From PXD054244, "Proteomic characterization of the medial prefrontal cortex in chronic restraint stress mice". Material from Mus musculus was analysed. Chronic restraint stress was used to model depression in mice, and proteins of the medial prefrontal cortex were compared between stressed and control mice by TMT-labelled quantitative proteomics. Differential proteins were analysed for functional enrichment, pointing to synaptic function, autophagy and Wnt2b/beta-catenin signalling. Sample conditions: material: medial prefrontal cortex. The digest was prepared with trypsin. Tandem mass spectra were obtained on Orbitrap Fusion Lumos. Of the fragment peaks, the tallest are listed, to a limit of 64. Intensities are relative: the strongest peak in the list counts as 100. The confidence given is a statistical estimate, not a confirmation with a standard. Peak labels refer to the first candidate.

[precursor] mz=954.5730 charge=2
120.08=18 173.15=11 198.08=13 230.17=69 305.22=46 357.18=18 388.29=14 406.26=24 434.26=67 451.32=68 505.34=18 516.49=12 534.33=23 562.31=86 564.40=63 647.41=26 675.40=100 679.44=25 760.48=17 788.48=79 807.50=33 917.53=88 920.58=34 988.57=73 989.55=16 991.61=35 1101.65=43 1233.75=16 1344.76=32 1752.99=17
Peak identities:
mz,ion
305.22,cleaved tag
357.18,int LQD
406.26,a1
434.26,b1
451.32,y1
534.33,a2
562.31,b2
564.40,y2
647.41,a3
675.40,b3
679.44,y3
788.48,b4
807.50,y4
917.53,b5
920.58,y5
988.57,b6
991.61,y6
1101.65,b7
1233.75,y8
1344.76,b9
Putative peptide: [+304.2071]-EQLLEALQDLK[+304.2071] [99%]
Elemental formula: C73[13C]14H148N16[15N]4O26
Monoisotopic mass: 1907.1225 Da
Protein match: U8 snoRNA-decapping enzyme (Nudt16, Q6P3D0)
Residues: 169-179
Neutral mass: 1907.131 Da